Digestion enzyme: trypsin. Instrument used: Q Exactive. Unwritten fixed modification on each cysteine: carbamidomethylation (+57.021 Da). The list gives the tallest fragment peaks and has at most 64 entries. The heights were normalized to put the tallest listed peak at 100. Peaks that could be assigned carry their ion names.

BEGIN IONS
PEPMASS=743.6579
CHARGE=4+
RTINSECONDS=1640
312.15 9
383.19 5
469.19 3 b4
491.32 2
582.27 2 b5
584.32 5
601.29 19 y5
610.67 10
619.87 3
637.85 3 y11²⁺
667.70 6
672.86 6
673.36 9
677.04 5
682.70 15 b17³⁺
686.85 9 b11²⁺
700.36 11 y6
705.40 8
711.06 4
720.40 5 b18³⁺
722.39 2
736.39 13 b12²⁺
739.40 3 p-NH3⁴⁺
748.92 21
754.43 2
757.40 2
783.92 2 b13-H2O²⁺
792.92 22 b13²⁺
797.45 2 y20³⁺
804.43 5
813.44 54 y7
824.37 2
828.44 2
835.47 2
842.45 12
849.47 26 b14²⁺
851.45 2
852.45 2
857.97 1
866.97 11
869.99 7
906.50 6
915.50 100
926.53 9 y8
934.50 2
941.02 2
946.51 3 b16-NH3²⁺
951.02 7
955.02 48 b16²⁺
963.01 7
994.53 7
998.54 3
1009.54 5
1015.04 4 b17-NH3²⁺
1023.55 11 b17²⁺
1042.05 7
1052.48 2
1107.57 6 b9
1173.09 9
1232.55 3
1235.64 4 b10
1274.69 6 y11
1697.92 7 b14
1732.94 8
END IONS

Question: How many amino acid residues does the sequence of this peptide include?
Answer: Peptide length = 25 residues.

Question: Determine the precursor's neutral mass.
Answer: (m/z − 1.00728) × 4 = 2970.602 Da.

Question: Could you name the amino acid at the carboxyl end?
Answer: It is arginine (R).

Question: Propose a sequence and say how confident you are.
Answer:
* [Gln->pyro-Glu]-QLEDLQIQRQHVIIPNHILVPEAER - very strong